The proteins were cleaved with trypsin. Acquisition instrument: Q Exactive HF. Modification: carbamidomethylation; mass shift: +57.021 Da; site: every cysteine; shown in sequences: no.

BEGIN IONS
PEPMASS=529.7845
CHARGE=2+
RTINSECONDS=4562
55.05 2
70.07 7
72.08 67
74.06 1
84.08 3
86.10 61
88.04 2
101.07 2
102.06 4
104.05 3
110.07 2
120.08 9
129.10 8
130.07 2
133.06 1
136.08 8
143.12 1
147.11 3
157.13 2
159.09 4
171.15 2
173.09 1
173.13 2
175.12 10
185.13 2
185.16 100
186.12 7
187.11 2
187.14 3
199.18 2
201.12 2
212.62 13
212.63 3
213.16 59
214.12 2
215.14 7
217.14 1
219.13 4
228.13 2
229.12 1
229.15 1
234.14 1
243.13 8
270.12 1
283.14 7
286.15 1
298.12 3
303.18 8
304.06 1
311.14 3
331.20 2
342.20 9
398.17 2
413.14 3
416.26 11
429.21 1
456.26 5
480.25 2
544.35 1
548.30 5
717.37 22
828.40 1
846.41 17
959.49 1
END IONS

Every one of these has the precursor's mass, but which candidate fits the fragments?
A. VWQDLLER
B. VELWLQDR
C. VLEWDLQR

Chosen: C (VLEWDLQR). Totals of matched b and y ions: 4 for A, 6 for B and 9 for C.

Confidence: near certain
Assignments: 185.16 -> a2 | 72.08 -> imm V | 86.10 -> imm L/I | 213.16 -> b2 | 717.37 -> y5 | 846.41 -> y6 | 416.26 -> y3 | 175.12 -> y1 | 342.20 -> b3 | 243.13 -> int. LE | 303.18 -> y2 | 215.14 -> int. LE-CO | 159.09 -> imm W | 102.06 -> imm E | 201.12 -> int. DL-CO | 101.07 -> imm Q | 480.25 -> y7(2+) | 88.04 -> imm D | 229.12 -> int. DL | 429.21 -> int. LEW | 286.15 -> y2-NH3 | 828.40 -> y6-H2O | 959.49 -> y7